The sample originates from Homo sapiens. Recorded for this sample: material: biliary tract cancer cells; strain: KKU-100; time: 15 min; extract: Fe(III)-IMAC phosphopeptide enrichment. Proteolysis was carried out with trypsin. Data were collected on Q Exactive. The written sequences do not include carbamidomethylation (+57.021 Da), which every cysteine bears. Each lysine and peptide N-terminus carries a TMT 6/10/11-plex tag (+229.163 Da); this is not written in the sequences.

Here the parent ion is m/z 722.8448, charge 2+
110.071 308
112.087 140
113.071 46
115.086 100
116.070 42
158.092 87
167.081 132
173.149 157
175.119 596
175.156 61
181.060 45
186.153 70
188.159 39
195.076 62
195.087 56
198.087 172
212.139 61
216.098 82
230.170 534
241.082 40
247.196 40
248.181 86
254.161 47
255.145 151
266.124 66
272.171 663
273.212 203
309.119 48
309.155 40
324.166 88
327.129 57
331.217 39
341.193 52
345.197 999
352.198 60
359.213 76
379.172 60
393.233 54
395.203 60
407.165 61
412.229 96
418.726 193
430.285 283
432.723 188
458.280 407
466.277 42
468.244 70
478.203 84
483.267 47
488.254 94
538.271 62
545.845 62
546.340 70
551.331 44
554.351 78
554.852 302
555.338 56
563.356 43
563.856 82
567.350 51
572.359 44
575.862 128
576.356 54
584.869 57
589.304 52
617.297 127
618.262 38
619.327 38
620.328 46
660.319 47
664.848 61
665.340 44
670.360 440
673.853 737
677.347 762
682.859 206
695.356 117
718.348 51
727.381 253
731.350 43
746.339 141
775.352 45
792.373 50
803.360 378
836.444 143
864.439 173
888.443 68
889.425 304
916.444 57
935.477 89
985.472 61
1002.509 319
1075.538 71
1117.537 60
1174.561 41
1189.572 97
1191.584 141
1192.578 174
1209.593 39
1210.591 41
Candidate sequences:
* DLPDGHAAS[+79.9663]PR 0.99
Chemical formula: C55[13C]4H95N17[15N]O22P | Monoisotopic mass: 1443.6710 Da | Precursor error: +2.8 ppm | Backbone bonds with an ion: 9 of 10 | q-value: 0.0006 | From protein: Calmodulin-regulated spectrin-associated protein 3 (CAMSAP3, Q9P1Y5) | Residues: 326-336 | Precursor neutral mass: 1443.675 Da
Assigned peaks:
Imm-H 110.07
Imm-R-NH3 112.09
y1-NH3 158.09
y1 175.12
internal-GH 195.09
intact tag 230.17
y2-H2O 254.16
y2-NH3 255.15
internal-GHA 266.12
y2 272.17
y3-H3PO4 341.19
b1 345.20
internal-PDGH 407.17
y4-H3PO4 412.23
a2 430.29
b6++ 432.72
b2 458.28
b7++ 468.24
internal-PDGHA 478.20
y5-H3PO4 483.27
b9-H3PO4++ 538.27
b3 555.34
y6-H3PO4 620.33
b4 670.36
precursor-H3PO4++ 673.85
y7-H3PO4 677.35
b5 727.38
y8-H3PO4 792.37
a6 836.44
b6 864.44
y9-H3PO4 889.43
b7 935.48
y10-H3PO4 1002.51
b9-H3PO4 1075.54